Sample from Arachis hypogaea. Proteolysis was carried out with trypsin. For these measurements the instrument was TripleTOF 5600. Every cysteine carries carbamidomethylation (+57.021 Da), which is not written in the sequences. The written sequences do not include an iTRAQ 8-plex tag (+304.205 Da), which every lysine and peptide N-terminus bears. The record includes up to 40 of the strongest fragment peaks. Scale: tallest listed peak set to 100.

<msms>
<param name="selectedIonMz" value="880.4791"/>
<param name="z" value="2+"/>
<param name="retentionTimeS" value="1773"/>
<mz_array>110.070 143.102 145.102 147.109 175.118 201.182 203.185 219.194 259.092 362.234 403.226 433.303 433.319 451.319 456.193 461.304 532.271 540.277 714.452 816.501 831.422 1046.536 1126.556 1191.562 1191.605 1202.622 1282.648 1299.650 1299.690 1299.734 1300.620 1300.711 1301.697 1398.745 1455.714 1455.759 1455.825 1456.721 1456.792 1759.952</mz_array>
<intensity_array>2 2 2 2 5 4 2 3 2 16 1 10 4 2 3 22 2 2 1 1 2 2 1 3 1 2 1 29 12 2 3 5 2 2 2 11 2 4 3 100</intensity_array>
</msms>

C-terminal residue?
R = arginine.

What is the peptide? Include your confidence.
GVPGVSQAVEELDR
Estimated confidence: near certain, 99%
Other possibilities: none

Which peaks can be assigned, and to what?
[(175.118, "y1"), (362.234, "b1"), (403.226, "y3"), (433.303, "a2"), (461.304, "b2"), (532.271, "y4"), (540.277, "int PGVSQA"), (714.452, "b5"), (831.422, "y7"), (1202.622, "y11"), (1282.648, "y12-NH3"), (1299.650, "y12"), (1398.745, "y13"), (1759.952, "precursor")]

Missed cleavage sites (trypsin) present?
No site was missed.

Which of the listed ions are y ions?
y1, y3, y4, y7, y11, y12 and y13.

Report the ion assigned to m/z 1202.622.
Assignment for m/z 1202.622: y11, i.e. the last 11 residues (GVSQAVEELDR), charge 1+.